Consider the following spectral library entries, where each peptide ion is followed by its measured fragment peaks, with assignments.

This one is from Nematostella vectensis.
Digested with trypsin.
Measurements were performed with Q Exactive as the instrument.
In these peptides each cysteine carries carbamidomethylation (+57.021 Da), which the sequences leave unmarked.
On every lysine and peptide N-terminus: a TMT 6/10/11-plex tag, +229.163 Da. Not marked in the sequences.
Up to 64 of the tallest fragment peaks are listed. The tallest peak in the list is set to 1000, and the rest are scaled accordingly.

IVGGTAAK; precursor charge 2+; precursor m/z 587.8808
230.169 [1000] whole tag
1017.623 [687]
343.253 [501] b1
832.505 [461] y7
733.437 [345] y6
315.258 [329] a1
376.274 [245] y1
1016.612 [223]
442.321 [199] b2
945.586 [132]
447.311 [124] y2
110.071 [94]
728.448 [90] b6
799.482 [84] b7
518.348 [80] y3
499.342 [76] b3
676.418 [73] y5
657.411 [73] b5
175.156 [71]
188.159 [69]
136.075 [56]
619.395 [53] y4
433.295 [51]
817.490 [48]
400.274 [48]
999.608 [46]
287.190 [45]
565.866 [45]
414.326 [44] a2
1156.738 [44]
248.180 [38]
1111.719 [37]
158.133 [37]
372.279 [37]
642.373 [31]
156.076 [30]
675.380 [29]
471.312 [28]
532.362 [27]
175.118 [26]
802.889 [25]
342.269 [25]
1015.604 [23]
703.424 [22]
629.416 [22] a5
774.464 [21]
173.149 [20]
576.318 [19]
100.099 [18]
172.096 [18]
186.154 [18]
700.454 [17] a6
814.494 [16] y7-H2O
987.593 [16]
741.443 [15]
715.428 [15] y6-H2O
860.502 [14]
229.166 [14]
229.185 [13]
120.080 [13]
710.437 [12] b6-H2O
998.595 [12]
528.334 [12]
888.551 [12]
ID confidence: very high, 99%